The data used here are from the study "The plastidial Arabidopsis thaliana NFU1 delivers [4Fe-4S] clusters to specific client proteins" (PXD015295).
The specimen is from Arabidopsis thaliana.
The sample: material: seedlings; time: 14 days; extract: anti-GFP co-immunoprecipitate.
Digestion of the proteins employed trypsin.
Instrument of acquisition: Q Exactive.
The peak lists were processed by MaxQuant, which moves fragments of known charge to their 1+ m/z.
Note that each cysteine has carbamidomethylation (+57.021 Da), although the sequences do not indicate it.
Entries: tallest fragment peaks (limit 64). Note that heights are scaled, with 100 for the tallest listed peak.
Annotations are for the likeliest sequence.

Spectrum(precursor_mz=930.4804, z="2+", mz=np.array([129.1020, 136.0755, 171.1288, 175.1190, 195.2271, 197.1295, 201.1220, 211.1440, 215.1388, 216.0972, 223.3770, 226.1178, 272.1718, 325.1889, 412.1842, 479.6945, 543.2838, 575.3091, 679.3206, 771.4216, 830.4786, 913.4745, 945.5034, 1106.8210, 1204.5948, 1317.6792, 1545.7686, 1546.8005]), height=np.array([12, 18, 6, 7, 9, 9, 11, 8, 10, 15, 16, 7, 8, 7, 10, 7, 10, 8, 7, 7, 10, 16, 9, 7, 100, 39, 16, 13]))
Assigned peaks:
y11: 1204.5948
y12: 1317.6792
y14: 1545.7686
b3: 216.0972
b6: 543.2838
int(LT): 215.1388
y8: 830.4786
b5-H2O: 412.1842
int(LT-H2O): 197.1295
y9: 945.5034
y2: 272.1718
y1: 175.1190
Sequence: SGAVDLICVDSVSALTPR
Confidence: 90%
Calculated monoisotopic mass: 1858.9459 Da | Precursor error: +0.2 ppm | Share of listed intensity explained: 60% | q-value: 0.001